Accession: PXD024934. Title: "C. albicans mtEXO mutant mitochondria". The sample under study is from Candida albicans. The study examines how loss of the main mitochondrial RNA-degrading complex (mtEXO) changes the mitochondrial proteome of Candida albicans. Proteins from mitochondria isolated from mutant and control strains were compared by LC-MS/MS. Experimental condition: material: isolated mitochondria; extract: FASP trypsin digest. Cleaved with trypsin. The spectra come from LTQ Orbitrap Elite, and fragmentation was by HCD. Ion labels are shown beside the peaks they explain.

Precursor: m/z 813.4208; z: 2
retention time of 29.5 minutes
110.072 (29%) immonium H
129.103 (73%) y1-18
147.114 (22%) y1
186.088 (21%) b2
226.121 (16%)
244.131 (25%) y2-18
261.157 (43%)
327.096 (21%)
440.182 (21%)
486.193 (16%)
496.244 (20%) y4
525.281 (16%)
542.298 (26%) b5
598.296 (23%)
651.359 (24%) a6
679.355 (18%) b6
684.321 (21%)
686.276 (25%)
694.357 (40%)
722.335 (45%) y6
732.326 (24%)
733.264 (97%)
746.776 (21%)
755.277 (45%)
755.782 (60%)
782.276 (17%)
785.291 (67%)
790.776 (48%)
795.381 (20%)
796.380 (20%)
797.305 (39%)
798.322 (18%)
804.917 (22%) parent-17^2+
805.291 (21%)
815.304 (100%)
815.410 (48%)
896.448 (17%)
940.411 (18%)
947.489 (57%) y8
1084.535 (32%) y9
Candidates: {"NADKLHPKPESFDK": "90%"}
Mods: none | Formula: C72H112N20O23 | Error: +3.8 ppm | Bonds covered: 6 of 13 | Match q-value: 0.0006 | Species: Candida albicans | Residues the ladder does not order: N1-A2, D3-L5, P7-K8, P9-E10, S11-D13